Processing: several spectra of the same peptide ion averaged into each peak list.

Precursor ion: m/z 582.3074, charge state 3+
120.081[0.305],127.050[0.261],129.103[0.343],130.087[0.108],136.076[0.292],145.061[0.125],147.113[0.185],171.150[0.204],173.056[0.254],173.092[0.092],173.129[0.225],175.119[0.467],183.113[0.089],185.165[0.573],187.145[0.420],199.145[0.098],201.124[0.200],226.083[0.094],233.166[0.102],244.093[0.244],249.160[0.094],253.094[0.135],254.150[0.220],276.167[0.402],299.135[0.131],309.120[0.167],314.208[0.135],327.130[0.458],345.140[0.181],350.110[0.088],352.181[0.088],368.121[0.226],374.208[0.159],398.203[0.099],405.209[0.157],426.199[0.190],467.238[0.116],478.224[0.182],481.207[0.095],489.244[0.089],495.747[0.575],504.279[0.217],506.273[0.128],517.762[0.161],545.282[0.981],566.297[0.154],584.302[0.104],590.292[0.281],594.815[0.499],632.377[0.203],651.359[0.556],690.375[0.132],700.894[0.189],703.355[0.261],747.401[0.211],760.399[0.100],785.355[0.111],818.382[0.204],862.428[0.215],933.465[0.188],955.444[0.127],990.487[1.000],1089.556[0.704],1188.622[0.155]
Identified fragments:
y1: 175.119
y2: 276.167
y3: 405.209
y4: 504.279
y5: 632.377
y6: 747.401
y6^2: 374.208
y7: 862.428
y8: 933.465
y8^2: 467.238
y9: 990.487
y9^2: 495.747
y10: 1089.556
y10^2: 545.282
y11: 1188.622
y11^2: 594.815
y12^2: 651.359
y13^2: 700.894
b2: 173.056
b3: 244.093
b4: 345.140
b3-18: 226.083
b4-18: 327.130
b5-18: 426.199
a2: 145.061
internal VV-28: 171.150
internal AT: 173.092
internal TV-28: 173.129
internal TV-18: 183.113
internal VV: 199.145
internal TV: 201.124
internal TVL: 314.208
Shortlist: {"GDATVLVVGADDKVETR": "99%"}
Calculated mass: 1743.9003 Da
Matched intensity: 62%
Cleavages seen: 15 of 16
Protein match: Multidrug efflux pump subunit AcrA (acrA, P0AE06)
Residues: 319-335
Species: Escherichia coli

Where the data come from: The material is from Escherichia coli. The data were collected using HCD fragmentation.